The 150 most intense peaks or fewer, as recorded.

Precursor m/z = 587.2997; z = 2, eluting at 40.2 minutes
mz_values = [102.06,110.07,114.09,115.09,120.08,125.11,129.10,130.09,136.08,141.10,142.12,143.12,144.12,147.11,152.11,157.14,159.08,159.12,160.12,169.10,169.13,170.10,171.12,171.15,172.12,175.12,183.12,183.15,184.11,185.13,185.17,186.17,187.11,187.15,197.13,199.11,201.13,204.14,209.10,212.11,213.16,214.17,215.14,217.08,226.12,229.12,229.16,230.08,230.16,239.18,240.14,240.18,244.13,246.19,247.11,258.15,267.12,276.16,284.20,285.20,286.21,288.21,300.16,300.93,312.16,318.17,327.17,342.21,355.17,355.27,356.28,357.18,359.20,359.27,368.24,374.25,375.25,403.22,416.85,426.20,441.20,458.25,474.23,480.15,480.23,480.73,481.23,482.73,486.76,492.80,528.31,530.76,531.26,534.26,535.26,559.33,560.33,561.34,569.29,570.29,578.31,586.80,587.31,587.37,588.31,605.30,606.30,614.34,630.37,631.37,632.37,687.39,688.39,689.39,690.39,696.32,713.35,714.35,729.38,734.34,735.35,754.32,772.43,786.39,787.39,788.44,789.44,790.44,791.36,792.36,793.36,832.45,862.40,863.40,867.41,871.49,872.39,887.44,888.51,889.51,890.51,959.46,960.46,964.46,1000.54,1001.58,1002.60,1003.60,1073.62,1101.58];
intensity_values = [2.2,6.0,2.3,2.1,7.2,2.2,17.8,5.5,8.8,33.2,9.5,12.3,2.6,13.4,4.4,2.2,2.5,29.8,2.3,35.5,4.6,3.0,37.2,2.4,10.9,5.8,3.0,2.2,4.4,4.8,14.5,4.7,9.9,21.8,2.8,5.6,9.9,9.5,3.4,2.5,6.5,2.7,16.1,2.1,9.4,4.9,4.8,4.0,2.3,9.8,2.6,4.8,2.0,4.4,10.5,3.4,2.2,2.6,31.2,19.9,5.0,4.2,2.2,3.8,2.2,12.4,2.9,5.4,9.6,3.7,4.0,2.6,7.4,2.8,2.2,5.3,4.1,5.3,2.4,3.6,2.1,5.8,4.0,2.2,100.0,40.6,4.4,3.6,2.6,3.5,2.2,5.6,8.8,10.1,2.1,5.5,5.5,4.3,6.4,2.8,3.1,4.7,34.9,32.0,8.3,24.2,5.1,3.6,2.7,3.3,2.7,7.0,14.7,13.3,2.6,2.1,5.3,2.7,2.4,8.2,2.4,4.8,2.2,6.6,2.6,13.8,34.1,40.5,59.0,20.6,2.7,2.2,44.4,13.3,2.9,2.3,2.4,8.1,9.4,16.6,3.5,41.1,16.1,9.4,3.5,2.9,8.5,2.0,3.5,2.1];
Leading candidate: LTPAGEAMRPM
Estimated confidence: confident
Calculated monoisotopic mass: 1172.5682 Da | Precursor mass error: +14.2 ppm | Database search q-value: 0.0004
Fragment annotation:
ion	m/z
y2	247.11
y3	403.22
y4	534.26
y5	605.30
y6	734.34
y7	791.36
y8	862.40
y9	959.46
y9 2+	480.23
y10 2+	530.76
b2	215.14
b2-H2O	197.13
a2	187.15
a3	284.20
int. PAG	226.12
int. TPAG	327.17
int. PAGE	355.17
int. PAGEA	426.20
immonium E	102.06
y9 2+ 13C	480.73
y4 13C	535.26
y5 13C	606.30
y6 13C	735.35
y7 13C	792.36
y7 13C2	793.36
y8 13C	863.40
y9 13C	960.46

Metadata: Sample conditions: material: bacterial cells; medium: meat simulation medium; time: exponential growth phase. Protease used: trypsin. Run on Q Exactive HF-X, fragmented with HCD.